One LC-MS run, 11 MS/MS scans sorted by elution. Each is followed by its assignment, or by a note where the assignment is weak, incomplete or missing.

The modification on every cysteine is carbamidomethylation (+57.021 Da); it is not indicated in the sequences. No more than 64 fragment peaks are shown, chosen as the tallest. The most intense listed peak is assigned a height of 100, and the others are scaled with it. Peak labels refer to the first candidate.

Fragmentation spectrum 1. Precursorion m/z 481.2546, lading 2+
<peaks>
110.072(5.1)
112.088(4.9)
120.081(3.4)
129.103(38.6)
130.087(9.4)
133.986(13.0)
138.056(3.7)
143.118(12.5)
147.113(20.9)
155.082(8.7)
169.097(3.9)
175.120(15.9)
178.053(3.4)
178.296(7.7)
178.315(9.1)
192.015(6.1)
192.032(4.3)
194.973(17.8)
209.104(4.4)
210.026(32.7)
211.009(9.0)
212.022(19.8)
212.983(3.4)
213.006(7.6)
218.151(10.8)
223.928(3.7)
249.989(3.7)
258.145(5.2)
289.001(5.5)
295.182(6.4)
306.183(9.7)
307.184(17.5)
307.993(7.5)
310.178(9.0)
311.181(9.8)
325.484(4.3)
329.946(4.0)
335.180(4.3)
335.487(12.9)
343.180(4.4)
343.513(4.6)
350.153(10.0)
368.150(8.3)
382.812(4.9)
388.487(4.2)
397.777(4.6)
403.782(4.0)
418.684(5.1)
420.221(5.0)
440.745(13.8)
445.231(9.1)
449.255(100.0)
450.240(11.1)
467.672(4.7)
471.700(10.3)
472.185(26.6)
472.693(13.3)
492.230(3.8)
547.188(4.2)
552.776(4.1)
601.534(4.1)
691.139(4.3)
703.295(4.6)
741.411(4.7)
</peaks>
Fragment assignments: -
First choice: none found

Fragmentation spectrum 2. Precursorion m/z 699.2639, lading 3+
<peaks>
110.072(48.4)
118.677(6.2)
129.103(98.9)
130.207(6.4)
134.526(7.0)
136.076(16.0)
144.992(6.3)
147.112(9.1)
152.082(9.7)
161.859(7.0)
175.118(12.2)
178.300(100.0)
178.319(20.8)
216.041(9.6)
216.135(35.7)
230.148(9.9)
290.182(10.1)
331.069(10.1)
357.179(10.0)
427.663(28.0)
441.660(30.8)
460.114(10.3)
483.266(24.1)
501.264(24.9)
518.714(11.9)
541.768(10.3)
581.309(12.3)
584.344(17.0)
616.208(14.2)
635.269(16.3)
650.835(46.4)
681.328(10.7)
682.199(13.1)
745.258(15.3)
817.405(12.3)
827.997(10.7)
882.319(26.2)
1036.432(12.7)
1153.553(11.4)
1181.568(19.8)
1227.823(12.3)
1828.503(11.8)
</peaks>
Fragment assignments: -
First choice: none found

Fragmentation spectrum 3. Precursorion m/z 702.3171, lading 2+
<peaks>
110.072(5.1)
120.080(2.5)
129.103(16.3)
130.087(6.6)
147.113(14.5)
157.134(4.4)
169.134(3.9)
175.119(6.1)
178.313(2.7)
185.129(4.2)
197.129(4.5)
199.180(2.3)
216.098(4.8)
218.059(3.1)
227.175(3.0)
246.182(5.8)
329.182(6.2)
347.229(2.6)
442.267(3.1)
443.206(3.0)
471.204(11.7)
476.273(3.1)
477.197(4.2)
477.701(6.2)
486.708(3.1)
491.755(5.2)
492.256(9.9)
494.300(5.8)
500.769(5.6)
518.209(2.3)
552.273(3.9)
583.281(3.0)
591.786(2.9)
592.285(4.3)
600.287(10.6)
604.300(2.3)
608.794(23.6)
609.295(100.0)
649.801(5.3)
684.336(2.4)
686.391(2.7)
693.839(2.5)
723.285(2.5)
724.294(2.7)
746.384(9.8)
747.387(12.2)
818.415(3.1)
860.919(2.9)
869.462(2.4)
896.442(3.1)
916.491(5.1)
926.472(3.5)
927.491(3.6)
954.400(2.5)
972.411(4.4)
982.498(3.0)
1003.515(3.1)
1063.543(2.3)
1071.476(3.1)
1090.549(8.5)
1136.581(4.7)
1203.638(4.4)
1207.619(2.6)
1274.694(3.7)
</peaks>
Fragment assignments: -
First choice: not identified

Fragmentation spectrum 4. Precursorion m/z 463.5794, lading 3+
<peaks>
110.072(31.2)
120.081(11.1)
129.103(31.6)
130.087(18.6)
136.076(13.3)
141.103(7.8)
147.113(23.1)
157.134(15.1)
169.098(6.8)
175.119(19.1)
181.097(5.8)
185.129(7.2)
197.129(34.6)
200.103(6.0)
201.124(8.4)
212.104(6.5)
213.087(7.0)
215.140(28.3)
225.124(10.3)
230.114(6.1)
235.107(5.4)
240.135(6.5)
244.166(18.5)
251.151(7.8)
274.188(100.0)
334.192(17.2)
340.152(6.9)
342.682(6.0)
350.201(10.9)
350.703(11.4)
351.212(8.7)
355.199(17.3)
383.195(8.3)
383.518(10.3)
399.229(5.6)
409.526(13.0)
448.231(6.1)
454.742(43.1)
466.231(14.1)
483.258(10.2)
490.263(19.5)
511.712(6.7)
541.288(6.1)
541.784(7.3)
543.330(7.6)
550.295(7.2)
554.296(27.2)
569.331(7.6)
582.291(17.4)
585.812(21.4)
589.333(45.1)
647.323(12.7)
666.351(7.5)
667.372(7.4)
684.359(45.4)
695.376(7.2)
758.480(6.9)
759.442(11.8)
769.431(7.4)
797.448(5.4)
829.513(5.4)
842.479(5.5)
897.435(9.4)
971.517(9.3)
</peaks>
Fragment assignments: -
First choice: no peptide assigned

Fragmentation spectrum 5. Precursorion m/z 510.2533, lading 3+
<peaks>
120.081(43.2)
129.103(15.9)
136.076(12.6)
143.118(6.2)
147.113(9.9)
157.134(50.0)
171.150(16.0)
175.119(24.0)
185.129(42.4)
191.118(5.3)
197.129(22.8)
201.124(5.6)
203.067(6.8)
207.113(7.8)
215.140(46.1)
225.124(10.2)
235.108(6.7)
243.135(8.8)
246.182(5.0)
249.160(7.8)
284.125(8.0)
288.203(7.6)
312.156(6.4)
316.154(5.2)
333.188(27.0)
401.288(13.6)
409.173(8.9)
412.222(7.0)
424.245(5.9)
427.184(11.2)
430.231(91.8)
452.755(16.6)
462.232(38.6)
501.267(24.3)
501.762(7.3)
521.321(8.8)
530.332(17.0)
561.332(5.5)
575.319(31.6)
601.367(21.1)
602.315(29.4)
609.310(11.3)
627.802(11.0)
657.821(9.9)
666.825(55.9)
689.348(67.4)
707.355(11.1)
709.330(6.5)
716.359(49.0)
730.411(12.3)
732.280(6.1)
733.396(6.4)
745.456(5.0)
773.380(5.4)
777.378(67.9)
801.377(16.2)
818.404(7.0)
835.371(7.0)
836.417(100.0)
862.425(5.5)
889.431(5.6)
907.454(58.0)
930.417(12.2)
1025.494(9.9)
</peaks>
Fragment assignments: -
First choice: no confident match
Seems to contain ions of: VVDRDSEEAEIIR (3+, m/z 510.93): 175.119 y1; 288.203 y2; 401.288 y3; 530.332 y4; 601.367 y5; 730.411 y6; 801.377 b7; 930.417 b8

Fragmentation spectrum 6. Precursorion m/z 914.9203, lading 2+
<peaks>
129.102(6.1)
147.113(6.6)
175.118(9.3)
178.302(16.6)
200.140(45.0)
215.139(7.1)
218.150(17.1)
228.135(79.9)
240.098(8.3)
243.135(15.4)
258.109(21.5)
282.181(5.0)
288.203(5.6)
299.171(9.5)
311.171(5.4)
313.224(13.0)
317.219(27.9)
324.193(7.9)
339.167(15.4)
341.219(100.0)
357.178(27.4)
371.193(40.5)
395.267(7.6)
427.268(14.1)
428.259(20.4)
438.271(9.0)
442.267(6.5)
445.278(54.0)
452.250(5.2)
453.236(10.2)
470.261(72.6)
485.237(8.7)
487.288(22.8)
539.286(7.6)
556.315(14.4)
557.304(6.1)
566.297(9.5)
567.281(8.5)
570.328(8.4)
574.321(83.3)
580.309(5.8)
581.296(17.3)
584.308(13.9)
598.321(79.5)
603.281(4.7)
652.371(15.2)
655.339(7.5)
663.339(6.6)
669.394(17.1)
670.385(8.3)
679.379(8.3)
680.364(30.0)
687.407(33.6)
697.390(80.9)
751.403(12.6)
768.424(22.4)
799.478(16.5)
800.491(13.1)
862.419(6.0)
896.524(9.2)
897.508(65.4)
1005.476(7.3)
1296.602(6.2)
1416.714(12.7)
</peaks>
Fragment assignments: -
First choice: unidentified

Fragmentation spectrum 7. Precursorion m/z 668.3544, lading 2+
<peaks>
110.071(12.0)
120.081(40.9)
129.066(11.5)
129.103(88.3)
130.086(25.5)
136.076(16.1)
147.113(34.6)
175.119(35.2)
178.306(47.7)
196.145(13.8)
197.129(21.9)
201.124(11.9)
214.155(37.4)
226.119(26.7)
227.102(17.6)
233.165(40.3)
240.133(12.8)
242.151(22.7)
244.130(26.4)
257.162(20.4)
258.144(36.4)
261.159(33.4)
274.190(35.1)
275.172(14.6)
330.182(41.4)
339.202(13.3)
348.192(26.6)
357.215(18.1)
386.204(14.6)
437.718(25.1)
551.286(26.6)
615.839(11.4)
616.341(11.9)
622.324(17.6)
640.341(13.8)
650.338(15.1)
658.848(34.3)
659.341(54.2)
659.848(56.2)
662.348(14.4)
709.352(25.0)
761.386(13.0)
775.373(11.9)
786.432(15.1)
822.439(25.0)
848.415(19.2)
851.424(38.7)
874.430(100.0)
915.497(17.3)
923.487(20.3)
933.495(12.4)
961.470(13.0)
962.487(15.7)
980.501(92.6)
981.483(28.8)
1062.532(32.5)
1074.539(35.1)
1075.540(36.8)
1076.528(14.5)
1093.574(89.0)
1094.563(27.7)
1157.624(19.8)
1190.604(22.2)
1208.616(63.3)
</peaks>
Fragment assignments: -
First choice: unidentified

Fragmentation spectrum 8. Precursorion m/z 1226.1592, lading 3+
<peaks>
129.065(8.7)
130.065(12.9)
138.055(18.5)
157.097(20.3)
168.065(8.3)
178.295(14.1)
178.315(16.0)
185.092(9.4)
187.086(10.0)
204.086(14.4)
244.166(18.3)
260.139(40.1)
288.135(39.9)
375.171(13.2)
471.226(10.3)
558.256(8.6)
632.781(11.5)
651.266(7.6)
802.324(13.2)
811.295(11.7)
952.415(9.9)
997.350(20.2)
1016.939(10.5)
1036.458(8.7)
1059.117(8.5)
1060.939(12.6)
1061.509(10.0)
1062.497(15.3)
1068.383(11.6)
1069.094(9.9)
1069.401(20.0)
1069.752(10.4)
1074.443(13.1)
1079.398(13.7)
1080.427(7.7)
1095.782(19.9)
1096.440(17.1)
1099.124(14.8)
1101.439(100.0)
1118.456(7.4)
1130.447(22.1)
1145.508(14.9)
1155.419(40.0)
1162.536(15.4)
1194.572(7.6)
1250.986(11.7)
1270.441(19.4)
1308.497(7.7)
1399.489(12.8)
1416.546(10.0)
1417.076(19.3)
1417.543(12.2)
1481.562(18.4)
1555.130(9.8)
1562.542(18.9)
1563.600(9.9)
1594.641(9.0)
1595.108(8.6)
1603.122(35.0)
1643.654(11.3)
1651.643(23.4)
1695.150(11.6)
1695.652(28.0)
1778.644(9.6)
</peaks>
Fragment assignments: 244.166 y2; 651.266 y5; 811.295 y6; 997.350 y8; 1068.383 y9; 1155.419 y10; 1270.441 y11; 1399.489 y12; 1562.542 y13; 1778.644 y15; 1079.398 y18^2; 1250.986 y21^2; 1308.497 y22^2; 1416.546 y24^2; 1603.122 y27^2; 1651.643 y28^2; 1101.439 y28^3; 1695.150 y29^2; 1130.447 y29^3; 288.135 b2; 375.171 b3; 1594.641 y27-NH3^2; 260.139 a2; 471.226 PPFE internal; 558.256 PPFES internal; 1695.652 y29^2 iso1
First choice: TWSPPFESEDSQKHNQSEYEDSAGECCSCPK
Estimated confidence: 99%
Calculated mass: 3675.4461 Da
Precursor error: +2.6 ppm
Order taken from the database: T1-W2, P5-E7, S8-E9, S11-K13, H14-Q16, S17-E18, G24-E25, C27-C29, P30-K31

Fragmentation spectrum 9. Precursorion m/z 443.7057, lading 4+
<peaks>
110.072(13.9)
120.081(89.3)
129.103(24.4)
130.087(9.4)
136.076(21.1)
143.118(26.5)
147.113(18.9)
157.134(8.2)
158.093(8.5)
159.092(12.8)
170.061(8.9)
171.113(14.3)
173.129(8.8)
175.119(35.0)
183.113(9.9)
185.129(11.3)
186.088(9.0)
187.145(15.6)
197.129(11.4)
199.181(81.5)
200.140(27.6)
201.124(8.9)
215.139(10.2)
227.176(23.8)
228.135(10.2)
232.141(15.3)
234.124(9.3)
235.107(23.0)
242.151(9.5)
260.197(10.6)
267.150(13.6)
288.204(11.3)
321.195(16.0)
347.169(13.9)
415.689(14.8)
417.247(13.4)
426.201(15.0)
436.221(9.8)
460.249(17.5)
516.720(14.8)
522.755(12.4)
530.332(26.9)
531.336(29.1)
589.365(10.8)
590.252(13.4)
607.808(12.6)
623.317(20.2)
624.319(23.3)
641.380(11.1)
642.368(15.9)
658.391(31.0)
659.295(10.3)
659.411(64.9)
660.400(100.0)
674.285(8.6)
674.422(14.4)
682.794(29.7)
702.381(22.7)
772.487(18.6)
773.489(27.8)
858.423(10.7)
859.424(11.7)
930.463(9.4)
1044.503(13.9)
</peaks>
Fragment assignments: 175.119 y1; 415.689 y6^2; 516.720 y8^2; 590.252 y9^2; 682.794 y11^2; 158.093 y1-NH3; 674.285 y11-NH3^2; 267.150 a2; 110.072 imm H; 120.081 imm F
First choice: FFIGQFSDDRHCSR
Estimated confidence: 90%
Calculated mass: 1770.7896 Da
Precursor error: +2.3 ppm
Order taken from the database: F1-I3, G4-Q5, S7-D8, D9-S13

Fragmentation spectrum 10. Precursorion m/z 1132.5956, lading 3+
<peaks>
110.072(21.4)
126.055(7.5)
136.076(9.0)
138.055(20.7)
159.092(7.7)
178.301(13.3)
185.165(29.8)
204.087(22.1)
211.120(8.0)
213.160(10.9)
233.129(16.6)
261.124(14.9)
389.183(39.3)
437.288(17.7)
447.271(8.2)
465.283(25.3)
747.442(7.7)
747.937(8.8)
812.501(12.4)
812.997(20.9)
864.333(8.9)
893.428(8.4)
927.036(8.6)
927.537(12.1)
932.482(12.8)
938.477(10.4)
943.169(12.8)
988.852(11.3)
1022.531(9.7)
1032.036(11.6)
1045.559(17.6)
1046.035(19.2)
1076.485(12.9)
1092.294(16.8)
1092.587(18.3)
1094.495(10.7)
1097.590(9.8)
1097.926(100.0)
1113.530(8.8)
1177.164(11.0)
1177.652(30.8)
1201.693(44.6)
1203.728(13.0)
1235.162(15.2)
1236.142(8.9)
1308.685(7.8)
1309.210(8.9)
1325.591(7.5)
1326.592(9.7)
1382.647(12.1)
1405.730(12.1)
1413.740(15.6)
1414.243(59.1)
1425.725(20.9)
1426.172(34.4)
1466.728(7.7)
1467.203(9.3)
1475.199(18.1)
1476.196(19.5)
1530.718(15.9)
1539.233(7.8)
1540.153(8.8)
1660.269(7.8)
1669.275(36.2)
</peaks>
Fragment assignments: -
First choice: unknown

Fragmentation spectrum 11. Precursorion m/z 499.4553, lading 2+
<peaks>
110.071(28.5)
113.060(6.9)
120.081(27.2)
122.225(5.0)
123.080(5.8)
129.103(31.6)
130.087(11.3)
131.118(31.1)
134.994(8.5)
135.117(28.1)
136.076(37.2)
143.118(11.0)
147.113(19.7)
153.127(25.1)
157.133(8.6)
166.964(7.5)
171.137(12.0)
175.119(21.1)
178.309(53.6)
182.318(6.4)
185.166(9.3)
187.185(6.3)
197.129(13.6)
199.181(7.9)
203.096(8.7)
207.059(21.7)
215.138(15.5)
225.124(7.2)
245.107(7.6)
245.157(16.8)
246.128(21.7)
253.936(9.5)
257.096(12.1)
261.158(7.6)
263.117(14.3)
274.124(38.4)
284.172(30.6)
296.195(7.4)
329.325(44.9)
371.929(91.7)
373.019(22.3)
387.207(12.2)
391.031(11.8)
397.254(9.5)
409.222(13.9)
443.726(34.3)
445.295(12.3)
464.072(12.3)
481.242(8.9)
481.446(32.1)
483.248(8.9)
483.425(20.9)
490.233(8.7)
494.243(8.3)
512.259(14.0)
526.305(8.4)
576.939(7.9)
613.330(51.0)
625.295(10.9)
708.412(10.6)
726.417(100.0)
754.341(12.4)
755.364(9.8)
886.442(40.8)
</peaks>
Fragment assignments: -
First choice: no confident match
Seems to contain ions of: LCLSEIHK (2+, m/z 500.27): 147.113 y1; 274.124 b2; 284.172 y2; 387.207 b3; 397.254 y3; 613.330 y5; 726.417 y6; 886.442 y7

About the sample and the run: Sample: Homo sapiens. Experimental condition: strain: HepG2; material: cells; genotype: ectopic expression of FLAG-tagged insulin receptor; extract: anti-FLAG immunoprecipitation of insulin receptor, on-bead trypsin digest. Protease: trypsin. Recorded with HCD fragmentation (instrument: Orbitrap Fusion Lumos).